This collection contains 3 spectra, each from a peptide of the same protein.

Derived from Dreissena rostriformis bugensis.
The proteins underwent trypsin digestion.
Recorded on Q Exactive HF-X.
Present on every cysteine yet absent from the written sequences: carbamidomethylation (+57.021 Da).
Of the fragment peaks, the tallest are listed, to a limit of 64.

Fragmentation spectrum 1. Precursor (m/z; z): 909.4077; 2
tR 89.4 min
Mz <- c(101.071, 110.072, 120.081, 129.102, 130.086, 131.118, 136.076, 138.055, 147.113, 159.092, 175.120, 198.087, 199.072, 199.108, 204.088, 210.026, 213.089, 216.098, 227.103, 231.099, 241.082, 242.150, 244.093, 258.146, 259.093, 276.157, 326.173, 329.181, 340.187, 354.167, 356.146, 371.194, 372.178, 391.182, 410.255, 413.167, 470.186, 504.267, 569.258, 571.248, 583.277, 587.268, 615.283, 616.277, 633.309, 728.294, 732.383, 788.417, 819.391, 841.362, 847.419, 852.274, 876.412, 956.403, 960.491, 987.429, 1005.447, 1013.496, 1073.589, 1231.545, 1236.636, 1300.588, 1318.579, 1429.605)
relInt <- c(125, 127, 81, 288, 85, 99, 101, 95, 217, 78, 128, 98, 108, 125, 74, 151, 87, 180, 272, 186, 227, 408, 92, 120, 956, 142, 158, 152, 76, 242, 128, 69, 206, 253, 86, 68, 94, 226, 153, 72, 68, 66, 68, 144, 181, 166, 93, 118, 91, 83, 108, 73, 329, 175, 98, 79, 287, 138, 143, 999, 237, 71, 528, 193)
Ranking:
1. EEIQSPEEGWEIDEK, 99%
Assigned peaks: y(10) (1231.545) | b(2) (259.093) | y(11) (1318.579) | internal IQ (242.150) | y(7) (876.412) | y(1)-H2O (129.102) | y(8) (1005.447) | internal PE (227.103) | y(3) (391.182) | b(3)-H2O (354.167) | b(2)-H2O (241.082) | y(4) (504.267) | y(1) (147.113) | b(3) (372.178) | y(12)-NH3 (1429.605) | a(2) (231.099) | y(5) (633.309) | internal QS (216.098) | internal PEEGWE (728.294) | b(5)-H2O (569.258) | internal IQS (329.181) | y(10)(2+) (616.277) | y(2) (276.157) | internal PEE (356.146) | internal PE-CO (199.108) | Q immonium (101.071) | y(2)-H2O (258.146) | internal QS-H2O (198.087) | y(6) (819.391) | y(1)-NH3 (130.086) | y(8)-H2O (987.429) | W immonium (159.092) | y(11)-H2O (1300.588) | internal EIQ (371.194) | internal PEEG (413.167) | b(5) (587.268)
Further peaks fit a co-eluting peptide: GADPEIYLLDEDKNVK (2+, m/z 909.96): b(3) (244.093) | b(5) (470.186) | b(6) (583.277) | y(7) (847.419) | y(9) (1073.589)

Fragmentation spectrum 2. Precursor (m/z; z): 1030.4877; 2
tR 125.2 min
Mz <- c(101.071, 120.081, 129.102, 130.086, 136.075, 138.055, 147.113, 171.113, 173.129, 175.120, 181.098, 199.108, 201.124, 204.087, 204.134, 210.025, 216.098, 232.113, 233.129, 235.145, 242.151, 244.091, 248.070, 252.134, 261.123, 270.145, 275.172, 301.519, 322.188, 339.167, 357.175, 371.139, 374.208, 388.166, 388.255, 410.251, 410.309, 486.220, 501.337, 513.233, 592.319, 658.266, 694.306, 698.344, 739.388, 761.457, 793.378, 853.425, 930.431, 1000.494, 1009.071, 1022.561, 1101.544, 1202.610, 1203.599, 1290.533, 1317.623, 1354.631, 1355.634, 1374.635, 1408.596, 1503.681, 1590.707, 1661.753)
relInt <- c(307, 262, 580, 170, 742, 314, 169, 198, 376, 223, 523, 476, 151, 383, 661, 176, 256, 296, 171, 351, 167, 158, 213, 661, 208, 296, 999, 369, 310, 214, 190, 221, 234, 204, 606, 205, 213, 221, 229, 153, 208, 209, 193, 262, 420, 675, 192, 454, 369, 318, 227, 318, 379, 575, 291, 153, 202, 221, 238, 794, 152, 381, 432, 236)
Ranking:
1. SLPTASEGDTTFNFNGVFR, 99%
Assigned peaks: y(12) (1374.635) | internal PTA-H2O (252.134) | y(10) (1202.610) | y(7) (853.425) | y(14) (1590.707) | y(6) (739.388) | y(13) (1503.681) | y(9) (1101.544) | a(2) (173.129) | y(17)(2+) (930.431) | y(8) (1000.494) | y(2) (322.188) | internal PTA (270.145) | F immonium (120.081) | y(15) (1661.753) | y(1) (175.120) | internal PTASE (486.220) | y(5) (592.319) | y(11) (1317.623) | internal PTAS (357.175) | b(2) (201.124)

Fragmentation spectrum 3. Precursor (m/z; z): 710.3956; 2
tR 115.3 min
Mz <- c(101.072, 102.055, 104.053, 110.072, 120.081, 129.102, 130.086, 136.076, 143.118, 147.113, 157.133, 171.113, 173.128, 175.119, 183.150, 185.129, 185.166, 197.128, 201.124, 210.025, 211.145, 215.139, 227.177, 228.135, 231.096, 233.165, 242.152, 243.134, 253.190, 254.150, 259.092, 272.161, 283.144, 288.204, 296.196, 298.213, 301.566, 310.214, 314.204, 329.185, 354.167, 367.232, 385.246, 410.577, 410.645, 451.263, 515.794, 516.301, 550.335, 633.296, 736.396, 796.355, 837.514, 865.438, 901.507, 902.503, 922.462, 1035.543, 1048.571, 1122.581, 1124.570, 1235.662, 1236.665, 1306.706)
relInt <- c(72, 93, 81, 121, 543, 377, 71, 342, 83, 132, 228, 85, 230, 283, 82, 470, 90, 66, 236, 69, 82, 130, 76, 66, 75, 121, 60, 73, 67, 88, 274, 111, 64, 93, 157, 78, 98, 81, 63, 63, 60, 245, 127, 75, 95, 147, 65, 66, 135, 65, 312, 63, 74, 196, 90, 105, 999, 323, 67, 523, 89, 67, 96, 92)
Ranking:
1. LALSLGEGEVYIR, 99%
Assigned peaks: y(8) (922.462) | y(10) (1122.581) | b(2) (185.129) | Y immonium (136.076) | y(9) (1035.543) | y(6) (736.396) | y(1) (175.119) | b(4)-H2O (367.232) | internal LS (201.124) | internal LS-CO (173.128) | a(2) (157.133) | y(7) (865.438) | y(3) (451.263) | y(4) (550.335) | b(4) (385.246) | internal ALS (272.161) | y(11) M+1 (1236.665) | E immonium (102.055) | y(2) (288.204) | y(12) (1306.706) | internal ALS-H2O (254.150) | internal LG (171.113) | internal LG-CO (143.118) | b(3) (298.213) | y(11) (1235.662)

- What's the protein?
  Methyltransferase domain-containing protein (DPMN_152904, A0A9D4FI52, Dreissena polymorpha).

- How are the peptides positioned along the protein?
  SLPTASEGDTTFNFNGVFR (6-24), EEIQSPEEGWEIDEK (215-229), LALSLGEGEVYIR (230-242).

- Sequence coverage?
  Together they cover 47 out of 399 residues (12%).